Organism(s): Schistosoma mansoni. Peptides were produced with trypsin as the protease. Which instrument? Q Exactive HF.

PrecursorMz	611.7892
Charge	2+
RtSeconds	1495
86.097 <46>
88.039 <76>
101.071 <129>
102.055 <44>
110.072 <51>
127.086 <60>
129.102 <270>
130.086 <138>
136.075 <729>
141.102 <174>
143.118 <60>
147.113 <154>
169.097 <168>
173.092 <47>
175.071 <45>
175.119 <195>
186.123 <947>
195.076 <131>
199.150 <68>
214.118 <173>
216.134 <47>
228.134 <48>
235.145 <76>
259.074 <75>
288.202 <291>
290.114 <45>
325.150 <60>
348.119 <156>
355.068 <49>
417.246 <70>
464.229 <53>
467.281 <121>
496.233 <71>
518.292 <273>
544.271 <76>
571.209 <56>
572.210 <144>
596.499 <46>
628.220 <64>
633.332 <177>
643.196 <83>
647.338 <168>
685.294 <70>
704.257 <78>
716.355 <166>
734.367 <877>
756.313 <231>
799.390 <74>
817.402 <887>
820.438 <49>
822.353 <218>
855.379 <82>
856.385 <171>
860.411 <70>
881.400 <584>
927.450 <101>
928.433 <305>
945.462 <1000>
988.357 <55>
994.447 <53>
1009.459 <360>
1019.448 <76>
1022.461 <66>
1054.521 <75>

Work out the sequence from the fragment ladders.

The precursor sits at m/z 611.7892 with charge 2+, so the neutral mass is 1221.564 Da.

y ladder, starting at 19.018 for water plus a proton, read from the C-terminus:
y1 175.119: +156.101 = R
y2 288.202: +113.083 = L/I
y3 417.246: +129.044 = E
y4 518.292: +101.046 = T
y5 647.338: +129.046 = E
y6 734.367: +87.029 = S
y7 881.400: +147.033 = M(+15.99)
y8 1009.459: +128.059 = Q
Difference between MH+ and the last y ion: 213.11 = perhaps G + R, or N + V (order unknown)

From these steps alone: (213.11 Da)QM(ox)SETELR. Leu and Ile weigh the same, so both are written L.

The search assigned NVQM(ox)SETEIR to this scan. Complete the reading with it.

213.11: NV, 213.111 by calculation
Calculated mass 1221.566 Da; observed 1221.564 Da.

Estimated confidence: high, 99%
Interpreted peaks:
ion	m/z
imm(L/I)	86.097
imm(Q)	101.071
imm(E)	102.055
y1	175.119
a2	186.123
b2	214.118
y2	288.202
b3-NH3	325.150
y3	417.246
y8-H2O²⁺	496.233
y4	518.292
y5	647.338
y6-H2O	716.355
y6	734.367
y7-CH4SO	817.402
y7	881.400
y8-CH4SO	945.462
y8	1009.459